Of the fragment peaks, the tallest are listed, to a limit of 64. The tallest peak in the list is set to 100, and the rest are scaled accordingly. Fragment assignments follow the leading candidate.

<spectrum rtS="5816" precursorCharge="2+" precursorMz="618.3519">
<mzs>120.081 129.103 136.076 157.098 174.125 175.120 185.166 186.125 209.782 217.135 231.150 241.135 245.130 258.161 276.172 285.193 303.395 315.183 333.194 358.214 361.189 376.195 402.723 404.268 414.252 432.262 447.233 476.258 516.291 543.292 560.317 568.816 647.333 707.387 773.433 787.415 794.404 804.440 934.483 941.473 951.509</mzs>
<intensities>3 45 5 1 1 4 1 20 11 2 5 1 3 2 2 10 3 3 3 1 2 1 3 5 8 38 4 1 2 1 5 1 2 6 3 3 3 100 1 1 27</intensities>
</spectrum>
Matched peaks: y7 at 804.44; a2 at 129.10; b4 at 432.26; y8 at 951.51; internal GK at 186.13; b3 at 285.19; b4-H2O at 414.25; y6 at 707.39; a4 at 404.27; y5 at 560.32; y4 at 447.23; y1 at 175.12; internal GKF at 333.19; y7-NH3 at 787.42; internal FP at 245.13; F immonium at 120.08; y7^2+ at 402.72; internal KF at 276.17; internal FP-CO at 217.14; y3 at 376.20; internal PFL at 358.21; y8^2+ at 476.26; b2 at 157.10; y10^2+ at 568.82; y5-NH3 at 543.29; y8-NH3 at 934.48
Suggested sequence: VGKFPFLANSR, very strong, 99%
PTMs: none
Elemental formula: C58H90N16O14
Monoisotopic mass: 1234.6822 Da
Error: +5.7 ppm
Intensity explained: 87%
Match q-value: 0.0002
Protein match: Dihydrolipoyl dehydrogenase (Dld, Q9VVL7)
Position in protein: 413-423
Observed mass: 1234.689 Da
Residues whose order the peaks leave open: N9-S10

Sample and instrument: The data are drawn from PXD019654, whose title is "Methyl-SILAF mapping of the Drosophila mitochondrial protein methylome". The biological material was derived from Drosophila melanogaster. Digest: trypsin. How were the ions fragmented? By HCD.